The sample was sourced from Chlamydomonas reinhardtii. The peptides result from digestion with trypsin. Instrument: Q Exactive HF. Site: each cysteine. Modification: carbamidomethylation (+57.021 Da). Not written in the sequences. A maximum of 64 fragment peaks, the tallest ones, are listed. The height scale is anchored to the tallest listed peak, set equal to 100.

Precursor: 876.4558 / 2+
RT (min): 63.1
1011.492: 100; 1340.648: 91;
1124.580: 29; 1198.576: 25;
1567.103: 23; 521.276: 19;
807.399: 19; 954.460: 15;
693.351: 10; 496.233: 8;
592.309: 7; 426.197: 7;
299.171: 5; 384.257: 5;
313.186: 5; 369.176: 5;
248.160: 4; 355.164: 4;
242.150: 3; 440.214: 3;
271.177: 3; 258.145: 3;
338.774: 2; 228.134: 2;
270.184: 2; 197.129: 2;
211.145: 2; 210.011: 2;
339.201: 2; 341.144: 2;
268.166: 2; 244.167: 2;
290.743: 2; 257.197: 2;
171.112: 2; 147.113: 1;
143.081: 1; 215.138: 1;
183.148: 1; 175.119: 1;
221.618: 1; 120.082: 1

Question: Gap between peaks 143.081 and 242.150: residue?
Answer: The peaks are 99.069 apart, matching valine (V) with residue mass 99.068.

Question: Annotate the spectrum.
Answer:
- y1, 147.113
- y2, 248.160
- y4, 521.276
- y5, 592.309
- y7, 807.399
- y9, 1011.492
- y10, 1124.580
- y12, 1340.648
- b2, 143.081
- b3, 242.150
- b4, 299.171
- a4, 271.177
- int AV, 171.112
- int IT-18, 197.129
- int IT, 215.138
- int AVG, 228.134
- int GLS, 258.145
- imm F, 120.082

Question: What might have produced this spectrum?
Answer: AAVGLSELGFNTACITK (confidence 0.99)

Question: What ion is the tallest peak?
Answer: m/z 1011.492 is due to y9, that is, the last 9 residues (GFNTACITK), charge 1+.

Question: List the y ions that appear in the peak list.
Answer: y1, y2, y4, y5, y7, y9, y10 and y12.

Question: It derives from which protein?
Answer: Succinate dehydrogenase [ubiquinone] flavoprotein subunit, mitochondrial (CHLRE_14g619133v5, A8HP06), residues 63 to 79.

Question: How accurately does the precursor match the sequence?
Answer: Error in ppm: +2.7 (calculated m/z 876.4535).